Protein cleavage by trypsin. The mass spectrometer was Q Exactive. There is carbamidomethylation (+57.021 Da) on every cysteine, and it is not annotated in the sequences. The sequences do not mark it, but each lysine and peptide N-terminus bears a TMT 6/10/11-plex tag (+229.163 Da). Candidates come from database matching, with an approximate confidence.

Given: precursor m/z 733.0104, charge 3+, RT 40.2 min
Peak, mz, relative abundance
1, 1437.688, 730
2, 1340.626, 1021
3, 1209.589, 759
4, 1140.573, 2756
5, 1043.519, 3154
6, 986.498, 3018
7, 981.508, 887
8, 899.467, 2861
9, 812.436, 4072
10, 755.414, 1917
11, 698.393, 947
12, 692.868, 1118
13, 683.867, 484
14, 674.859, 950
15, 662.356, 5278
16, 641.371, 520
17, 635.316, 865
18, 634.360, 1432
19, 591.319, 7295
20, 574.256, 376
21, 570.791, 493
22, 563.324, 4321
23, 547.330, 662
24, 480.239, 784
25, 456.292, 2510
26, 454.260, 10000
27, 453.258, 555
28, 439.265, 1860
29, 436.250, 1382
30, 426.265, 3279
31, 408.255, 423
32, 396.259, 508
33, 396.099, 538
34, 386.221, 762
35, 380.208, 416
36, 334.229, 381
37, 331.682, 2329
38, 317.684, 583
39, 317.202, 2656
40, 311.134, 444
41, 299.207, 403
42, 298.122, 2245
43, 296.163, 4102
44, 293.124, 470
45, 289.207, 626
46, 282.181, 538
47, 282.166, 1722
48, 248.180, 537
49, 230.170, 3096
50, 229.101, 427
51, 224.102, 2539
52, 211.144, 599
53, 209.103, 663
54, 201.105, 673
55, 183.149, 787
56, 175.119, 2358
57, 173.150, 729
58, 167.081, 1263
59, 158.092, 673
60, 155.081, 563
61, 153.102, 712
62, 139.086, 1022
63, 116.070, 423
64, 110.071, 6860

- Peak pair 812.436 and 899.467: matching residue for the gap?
  The interval measures 87.031 and matches serine (S), residue mass 87.032.

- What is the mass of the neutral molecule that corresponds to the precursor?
  M = (m/z − 1.00728) × 3 = 2196.009 Da.

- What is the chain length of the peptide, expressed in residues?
  It contains 20 residues.

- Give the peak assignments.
  175.119 → y1
456.292 → y4
641.371 → y6
698.393 → y7
755.414 → y8
812.436 → y9
899.467 → y10
986.498 → y11
1043.519 → y12
1140.573 → y13
570.791 → y13++
317.202 → b1
454.260 → b2
591.319 → b3
296.163 → b3++
662.356 → b4
331.682 → b4++
380.208 → b5++
158.092 → y1-NH3
439.265 → y4-NH3
1209.589 → y14-H3PO4
1340.626 → y15-H3PO4
1437.688 → y16-H3PO4
436.250 → b2-H2O
480.239 → b7-H3PO4++
289.207 → a1
426.265 → a2
563.324 → a3
634.360 → a4
155.081 → internal PG
183.149 → internal PL-CO
201.105 → internal PM-CO
209.103 → internal HA
211.144 → internal PL
229.101 → internal PM
282.181 → internal PLA
396.099 → internal PMS[Phospho]
110.071 → Imm-H
230.170 → whole tag

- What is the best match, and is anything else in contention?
  1. SHHAPMS[Phospho]PGSSGGGGQPLAR - firm, 99%

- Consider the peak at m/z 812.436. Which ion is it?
  m/z 812.436 represents y9, namely the last 9 residues (GGGGQPLAR), charge 1+.

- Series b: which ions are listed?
  b1, b2, b3, b4 and b5.